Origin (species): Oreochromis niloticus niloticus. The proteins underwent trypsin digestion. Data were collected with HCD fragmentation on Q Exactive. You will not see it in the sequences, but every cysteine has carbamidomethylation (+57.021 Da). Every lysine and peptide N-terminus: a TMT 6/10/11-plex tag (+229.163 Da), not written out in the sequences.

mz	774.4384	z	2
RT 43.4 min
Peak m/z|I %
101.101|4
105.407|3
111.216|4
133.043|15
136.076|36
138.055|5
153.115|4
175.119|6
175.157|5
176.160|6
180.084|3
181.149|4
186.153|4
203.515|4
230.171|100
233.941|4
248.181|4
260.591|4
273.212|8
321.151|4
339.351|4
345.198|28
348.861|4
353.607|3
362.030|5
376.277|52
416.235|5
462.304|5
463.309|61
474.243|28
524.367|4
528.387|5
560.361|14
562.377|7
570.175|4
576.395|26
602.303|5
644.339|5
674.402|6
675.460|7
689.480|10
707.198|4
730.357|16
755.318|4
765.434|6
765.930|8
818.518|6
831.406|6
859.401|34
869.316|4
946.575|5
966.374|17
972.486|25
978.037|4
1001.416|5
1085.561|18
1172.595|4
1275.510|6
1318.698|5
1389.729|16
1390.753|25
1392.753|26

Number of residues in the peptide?
Length: 9 residues.

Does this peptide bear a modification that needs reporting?
No, none.

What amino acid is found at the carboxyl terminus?
K, lysine.

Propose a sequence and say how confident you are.
1) DEQQEILSK (confidence 99%)

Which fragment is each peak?
230.171 → tag ion
345.198 → b1
376.277 → y1
463.309 → y2
474.243 → b2
576.395 → y3
602.303 → b3
689.480 → y4
730.357 → b4
765.434 → prec-H2O++
765.930 → prec-NH3++
818.518 → y5
831.406 → a5
859.401 → b5
946.575 → y6
972.486 → b6
1085.561 → b7
1172.595 → b8

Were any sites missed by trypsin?
Missed sites: 0.

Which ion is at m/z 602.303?
For m/z 602.303, the assignment is b3: the first 3 residues (DEQ), charge 1+.

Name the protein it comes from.
Cyclin-G-associated kinase (GAK, A0A669AWT2), residues 748 to 756.

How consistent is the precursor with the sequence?
By calculation the m/z is 774.4377, which means an error of +0.9 ppm.